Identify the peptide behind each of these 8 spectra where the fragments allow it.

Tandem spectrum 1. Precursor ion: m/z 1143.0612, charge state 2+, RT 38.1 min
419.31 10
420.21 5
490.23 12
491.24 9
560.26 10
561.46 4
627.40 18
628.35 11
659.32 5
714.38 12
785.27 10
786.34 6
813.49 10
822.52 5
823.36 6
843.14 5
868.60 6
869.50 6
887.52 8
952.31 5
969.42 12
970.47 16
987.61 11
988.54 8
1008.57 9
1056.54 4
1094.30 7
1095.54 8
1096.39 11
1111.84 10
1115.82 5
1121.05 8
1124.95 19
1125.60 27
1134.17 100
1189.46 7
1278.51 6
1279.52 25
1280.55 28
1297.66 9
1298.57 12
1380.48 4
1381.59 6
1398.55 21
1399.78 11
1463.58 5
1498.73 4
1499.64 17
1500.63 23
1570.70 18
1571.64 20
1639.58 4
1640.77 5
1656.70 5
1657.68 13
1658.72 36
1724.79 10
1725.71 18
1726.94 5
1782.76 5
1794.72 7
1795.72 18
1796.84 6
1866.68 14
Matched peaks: nothing assigned
What it could be: none found

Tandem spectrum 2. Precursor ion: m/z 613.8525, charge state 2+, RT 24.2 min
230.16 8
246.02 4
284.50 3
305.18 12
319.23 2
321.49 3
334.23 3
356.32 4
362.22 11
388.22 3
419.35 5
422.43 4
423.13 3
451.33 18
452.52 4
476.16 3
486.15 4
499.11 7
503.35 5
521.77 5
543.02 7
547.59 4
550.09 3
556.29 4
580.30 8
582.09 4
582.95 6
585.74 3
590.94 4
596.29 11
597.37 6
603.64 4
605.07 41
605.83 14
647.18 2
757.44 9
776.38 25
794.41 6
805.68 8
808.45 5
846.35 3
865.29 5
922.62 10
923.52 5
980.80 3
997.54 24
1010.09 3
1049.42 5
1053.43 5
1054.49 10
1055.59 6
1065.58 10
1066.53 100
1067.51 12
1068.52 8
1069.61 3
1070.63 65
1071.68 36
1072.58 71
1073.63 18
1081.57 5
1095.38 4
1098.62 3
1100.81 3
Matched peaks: 451.33 y1 +K(+304.21) | 580.30 y2 +E | 808.45 y5 +GGN | 362.22 b1 +(+304.21)-G | 419.35 b2 +G | 476.16 b3 +G | 776.38 b6 +GNE | 334.23 a1 | 605.07 prec-H2O²⁺ | 452.52 y1 isotope
What it could be:
1. (+304.21)-GGGGNEK(+304.21) | possible

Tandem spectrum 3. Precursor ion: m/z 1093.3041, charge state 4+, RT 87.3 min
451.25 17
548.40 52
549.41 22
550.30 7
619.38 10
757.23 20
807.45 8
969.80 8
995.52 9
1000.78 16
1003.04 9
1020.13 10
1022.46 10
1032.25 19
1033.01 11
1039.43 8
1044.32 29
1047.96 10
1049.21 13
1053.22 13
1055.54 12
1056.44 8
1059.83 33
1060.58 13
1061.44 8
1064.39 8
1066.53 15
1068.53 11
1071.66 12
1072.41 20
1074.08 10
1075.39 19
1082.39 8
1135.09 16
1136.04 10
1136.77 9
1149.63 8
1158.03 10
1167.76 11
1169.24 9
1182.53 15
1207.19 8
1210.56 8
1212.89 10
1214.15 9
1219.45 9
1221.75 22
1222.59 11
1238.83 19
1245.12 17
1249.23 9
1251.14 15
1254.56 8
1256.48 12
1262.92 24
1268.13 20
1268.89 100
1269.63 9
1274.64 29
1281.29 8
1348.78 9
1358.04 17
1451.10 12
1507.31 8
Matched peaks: nothing assigned
What it could be: none found

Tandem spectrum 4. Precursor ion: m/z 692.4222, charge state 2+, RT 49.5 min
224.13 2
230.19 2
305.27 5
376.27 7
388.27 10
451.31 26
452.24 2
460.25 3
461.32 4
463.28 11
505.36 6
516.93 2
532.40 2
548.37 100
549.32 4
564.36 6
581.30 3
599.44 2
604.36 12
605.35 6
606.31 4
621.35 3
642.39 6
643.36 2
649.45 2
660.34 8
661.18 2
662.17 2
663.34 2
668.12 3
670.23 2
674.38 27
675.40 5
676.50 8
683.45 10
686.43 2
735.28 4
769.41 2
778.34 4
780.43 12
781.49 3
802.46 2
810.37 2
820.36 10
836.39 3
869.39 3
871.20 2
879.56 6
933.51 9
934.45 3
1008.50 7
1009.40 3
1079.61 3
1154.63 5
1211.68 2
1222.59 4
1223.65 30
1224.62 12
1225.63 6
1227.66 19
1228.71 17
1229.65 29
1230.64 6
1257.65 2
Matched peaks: 451.31 y1 +K(+304.21) | 564.36 y2 +L | 780.43 y4 +SE | 879.56 y5 +V | 1008.50 y6 +E | 376.27 b1 +(+304.21)-A | 505.36 b2 +E | 604.36 b3 +V | 820.36 b5 +SE | 933.51 b6 +L | 676.50 y3-NH3 | 674.38 b4-NH3 | 802.46 b5-H2O | 683.45 prec-H2O²⁺ | 452.24 y1 isotope | 605.35 b3 isotope | 781.49 y4 isotope | 934.45 b6 isotope | 1009.40 y6 isotope
What it could be:
1. (+304.21)-AEVSELK(+304.21) | likely

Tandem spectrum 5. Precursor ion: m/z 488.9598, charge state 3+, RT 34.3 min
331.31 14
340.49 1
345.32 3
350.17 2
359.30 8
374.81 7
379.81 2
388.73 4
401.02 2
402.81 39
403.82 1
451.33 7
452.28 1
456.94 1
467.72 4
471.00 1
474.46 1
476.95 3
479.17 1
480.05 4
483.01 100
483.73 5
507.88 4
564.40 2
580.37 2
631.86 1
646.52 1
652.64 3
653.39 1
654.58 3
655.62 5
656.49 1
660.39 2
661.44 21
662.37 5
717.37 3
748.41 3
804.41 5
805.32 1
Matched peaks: 451.33 y1 +K(+304.21) | 661.44 y3 +PI | 331.31 y3²⁺ | 748.41 y4 +S | 374.81 y4²⁺ | 717.37 b4 | 359.30 b4²⁺ | 804.41 b5 +S | 402.81 b5²⁺ | 507.88 b7²⁺ +PI | 483.01 prec-H2O³⁺ | 452.28 y1 isotope | 662.37 y3 isotope | 805.32 b5 isotope
What it could be:
1. (+304.21)-TSSHSPIK(+304.21) | likely

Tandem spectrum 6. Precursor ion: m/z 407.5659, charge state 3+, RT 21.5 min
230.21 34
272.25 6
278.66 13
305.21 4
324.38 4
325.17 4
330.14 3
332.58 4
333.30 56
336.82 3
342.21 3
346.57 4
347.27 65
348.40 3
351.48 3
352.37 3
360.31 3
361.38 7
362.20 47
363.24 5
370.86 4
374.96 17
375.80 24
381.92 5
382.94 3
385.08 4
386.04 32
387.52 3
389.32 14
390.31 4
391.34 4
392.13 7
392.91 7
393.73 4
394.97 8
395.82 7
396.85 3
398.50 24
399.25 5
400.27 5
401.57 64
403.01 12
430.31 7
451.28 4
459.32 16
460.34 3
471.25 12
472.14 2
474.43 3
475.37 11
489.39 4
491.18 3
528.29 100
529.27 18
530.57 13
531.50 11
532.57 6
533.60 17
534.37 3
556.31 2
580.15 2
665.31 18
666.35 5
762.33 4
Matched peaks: 272.25 y2 +PR | 400.27 y3 +Q | 528.29 y5 +GA | 362.20 b1 +(+304.21)-G | 347.27 b4²⁺ +HPP | 375.80 b5²⁺ +G | 475.37 b7²⁺ +AQ | 471.25 y4 or a2 | 401.57 prec-H2O³⁺ | 363.24 b1 isotope | 529.27 y5 isotope
What it could be:
1. (+304.21)-GHPPGAQPR | possible

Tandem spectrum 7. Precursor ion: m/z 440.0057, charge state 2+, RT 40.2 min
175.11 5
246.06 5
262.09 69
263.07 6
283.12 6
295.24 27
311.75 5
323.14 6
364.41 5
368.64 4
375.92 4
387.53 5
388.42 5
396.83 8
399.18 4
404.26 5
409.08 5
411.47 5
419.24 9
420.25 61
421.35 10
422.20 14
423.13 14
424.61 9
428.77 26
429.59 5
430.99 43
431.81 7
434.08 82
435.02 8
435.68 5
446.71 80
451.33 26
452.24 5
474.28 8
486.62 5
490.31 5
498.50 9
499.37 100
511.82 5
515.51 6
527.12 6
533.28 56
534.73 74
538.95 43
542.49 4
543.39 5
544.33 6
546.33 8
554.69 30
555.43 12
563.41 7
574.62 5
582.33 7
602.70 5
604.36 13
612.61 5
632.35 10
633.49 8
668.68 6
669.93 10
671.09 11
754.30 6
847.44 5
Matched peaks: nothing assigned
What it could be: unidentified

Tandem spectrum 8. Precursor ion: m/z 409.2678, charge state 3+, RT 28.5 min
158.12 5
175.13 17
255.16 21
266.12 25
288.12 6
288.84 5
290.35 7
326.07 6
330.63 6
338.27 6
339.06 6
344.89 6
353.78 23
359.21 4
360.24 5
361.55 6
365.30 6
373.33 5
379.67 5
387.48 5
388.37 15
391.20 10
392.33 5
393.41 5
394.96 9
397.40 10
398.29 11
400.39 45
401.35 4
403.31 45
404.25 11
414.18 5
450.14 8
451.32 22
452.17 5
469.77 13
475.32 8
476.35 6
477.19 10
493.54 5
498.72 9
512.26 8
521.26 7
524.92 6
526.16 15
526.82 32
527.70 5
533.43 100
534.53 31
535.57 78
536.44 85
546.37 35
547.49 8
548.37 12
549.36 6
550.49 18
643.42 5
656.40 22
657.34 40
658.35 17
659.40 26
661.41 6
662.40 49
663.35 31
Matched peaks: nothing assigned
What it could be: unassigned

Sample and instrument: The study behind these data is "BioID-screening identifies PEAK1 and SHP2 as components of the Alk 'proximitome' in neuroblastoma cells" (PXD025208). organism=Homo sapiens. The study used BioID proximity labelling to identify proteins near the receptor tyrosine kinase ALK in neuroblastoma cells. Cells expressing inducible ALK-BirA* fusions were stimulated with ALKAL ligands with or without the ALK inhibitor lorlatinib. Biotinylated proteins were pulled down and quantified by TMT multiplexing. Recorded for this sample: strain: neuroblastoma cell line expressing inducible ALK-BirA*; material: cells; extract: streptavidin pull-down of biotinylated proteins. The digesting enzyme was trypsin. Measured on Orbitrap Fusion Lumos (CID). MS2 resolution: low (0.5 m/z tolerance).